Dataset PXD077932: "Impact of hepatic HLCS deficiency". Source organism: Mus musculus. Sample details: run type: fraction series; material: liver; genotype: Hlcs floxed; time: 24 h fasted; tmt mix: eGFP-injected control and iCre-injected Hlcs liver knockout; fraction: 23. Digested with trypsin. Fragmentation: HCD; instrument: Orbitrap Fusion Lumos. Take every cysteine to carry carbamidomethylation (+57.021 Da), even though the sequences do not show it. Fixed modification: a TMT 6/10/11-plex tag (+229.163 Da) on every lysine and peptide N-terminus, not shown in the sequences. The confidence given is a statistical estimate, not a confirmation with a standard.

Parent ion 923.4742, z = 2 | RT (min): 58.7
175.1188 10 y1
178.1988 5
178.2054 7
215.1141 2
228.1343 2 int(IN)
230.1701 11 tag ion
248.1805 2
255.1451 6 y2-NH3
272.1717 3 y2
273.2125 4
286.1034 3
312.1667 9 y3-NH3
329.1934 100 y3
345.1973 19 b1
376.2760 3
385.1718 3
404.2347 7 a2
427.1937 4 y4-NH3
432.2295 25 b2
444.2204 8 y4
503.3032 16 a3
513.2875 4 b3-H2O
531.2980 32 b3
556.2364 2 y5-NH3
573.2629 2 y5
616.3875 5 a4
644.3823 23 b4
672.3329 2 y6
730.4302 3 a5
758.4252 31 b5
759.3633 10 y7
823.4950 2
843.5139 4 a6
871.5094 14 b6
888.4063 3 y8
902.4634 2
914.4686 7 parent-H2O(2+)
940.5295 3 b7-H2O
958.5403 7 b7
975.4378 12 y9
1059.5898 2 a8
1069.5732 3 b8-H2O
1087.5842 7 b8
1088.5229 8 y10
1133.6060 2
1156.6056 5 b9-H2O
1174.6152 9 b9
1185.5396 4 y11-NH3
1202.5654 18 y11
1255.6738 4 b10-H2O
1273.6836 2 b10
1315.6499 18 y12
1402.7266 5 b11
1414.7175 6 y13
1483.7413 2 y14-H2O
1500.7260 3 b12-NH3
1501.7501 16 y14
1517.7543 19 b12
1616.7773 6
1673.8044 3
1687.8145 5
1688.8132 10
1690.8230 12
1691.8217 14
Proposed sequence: DSVINLSESVEDGPR (prob. 0.99)
Cleavages seen: 14 of 14
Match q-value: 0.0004
Protein: Alpha-mannosidase 2 (Man2a1, P27046)
Residues: 74-88
Protein's organism: Mus musculus